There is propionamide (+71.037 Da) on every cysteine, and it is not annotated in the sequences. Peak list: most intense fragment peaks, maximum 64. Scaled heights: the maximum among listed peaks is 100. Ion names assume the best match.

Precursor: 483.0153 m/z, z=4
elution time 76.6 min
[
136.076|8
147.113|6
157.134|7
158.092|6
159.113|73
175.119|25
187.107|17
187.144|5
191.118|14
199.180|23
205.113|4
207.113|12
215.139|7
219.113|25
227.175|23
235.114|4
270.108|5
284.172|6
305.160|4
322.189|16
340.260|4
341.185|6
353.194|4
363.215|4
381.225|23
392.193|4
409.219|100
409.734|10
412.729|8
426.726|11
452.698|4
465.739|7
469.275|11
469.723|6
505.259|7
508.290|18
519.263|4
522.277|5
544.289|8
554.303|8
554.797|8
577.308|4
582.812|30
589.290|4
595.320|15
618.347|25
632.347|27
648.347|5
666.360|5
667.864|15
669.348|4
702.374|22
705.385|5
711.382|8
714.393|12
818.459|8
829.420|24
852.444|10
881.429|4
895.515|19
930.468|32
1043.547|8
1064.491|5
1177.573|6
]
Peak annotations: 175.12 = y1 | 322.19 = y2 | 409.22 = y3 | 205.11 = y3(2+) | 508.29 = y4 | 595.32 = y5 | 666.36 = y6 | 227.18 = b2 | 340.26 = b3 | 895.52 = b7 | 554.30 = b9(2+) | 582.81 = b10(2+) | 632.35 = b11(2+) | 667.86 = b12(2+) | 711.38 = b13(2+) | 158.09 = y1-NH3 | 305.16 = y2-NH3 | 392.19 = y3-NH3 | 577.31 = y5-H2O | 648.35 = y6-H2O | 702.37 = b13-H2O(2+) | 199.18 = a2 | 159.11 = SV-CO internal | 187.11 = SV internal | 270.11 = PDG internal
Candidate peptides:
- LLLFDRHPDGVASVSFR (almost certain, 99%)
Mods: none
Precursor mass error: +2.7 ppm
Bonds covered: 11 of 16
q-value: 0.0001
Organism: Homo sapiens
Measured neutral mass: 1928.032 Da

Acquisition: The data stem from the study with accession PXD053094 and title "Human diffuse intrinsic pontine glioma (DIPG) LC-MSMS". Sample origin: Homo sapiens. The sample: material: anti-Flag immunoprecipitate from whole-cell lysate; extract: Flag affinity pull-down, SDS-PAGE gel bands. enzyme=trypsin. The mass spectrometer used was Q Exactive HF, with HCD as the fragmentation method.